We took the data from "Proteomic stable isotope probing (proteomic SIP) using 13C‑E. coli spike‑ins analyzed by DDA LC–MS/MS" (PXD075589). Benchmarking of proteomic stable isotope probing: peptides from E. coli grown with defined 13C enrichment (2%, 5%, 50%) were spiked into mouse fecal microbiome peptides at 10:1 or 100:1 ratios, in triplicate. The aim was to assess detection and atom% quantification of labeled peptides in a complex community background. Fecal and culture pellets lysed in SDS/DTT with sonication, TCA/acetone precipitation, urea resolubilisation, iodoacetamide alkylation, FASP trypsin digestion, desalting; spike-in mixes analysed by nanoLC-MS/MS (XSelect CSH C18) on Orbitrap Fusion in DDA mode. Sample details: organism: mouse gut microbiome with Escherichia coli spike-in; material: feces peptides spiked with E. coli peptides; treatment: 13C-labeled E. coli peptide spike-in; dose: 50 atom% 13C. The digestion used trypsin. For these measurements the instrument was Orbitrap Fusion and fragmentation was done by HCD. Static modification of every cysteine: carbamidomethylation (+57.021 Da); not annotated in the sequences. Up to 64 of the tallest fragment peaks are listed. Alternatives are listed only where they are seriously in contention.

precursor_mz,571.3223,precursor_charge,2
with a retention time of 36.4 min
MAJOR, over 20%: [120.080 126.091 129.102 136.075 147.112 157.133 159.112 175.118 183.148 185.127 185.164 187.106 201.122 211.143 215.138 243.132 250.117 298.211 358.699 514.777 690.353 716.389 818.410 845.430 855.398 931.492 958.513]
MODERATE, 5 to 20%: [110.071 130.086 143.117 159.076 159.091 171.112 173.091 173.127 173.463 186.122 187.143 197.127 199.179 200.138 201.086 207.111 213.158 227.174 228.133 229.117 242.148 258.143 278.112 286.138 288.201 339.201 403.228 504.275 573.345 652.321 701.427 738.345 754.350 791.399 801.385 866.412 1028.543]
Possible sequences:
- LPLQWTAGQK: 0.99
Modifications: none
Formula: C53H84N14O14
Calculated mass: 1140.6291 Da
Error: +0.8 ppm
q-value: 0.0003
Observed mass: 1140.630 Da
Annotated peaks: 129.102 is y1-H2O, 130.086 is y1-NH3, 147.112 is y1, 159.091 is imm(W), 183.148 is a2, 211.143 is b2, 258.143 is y2-NH3, 339.201 is int PLQ, 403.228 is y4, 504.275 is y5, 514.777 is y9^2, 690.353 is y6, 801.385 is y7-NH3, 818.410 is y7, 931.492 is y8, 1028.543 is y9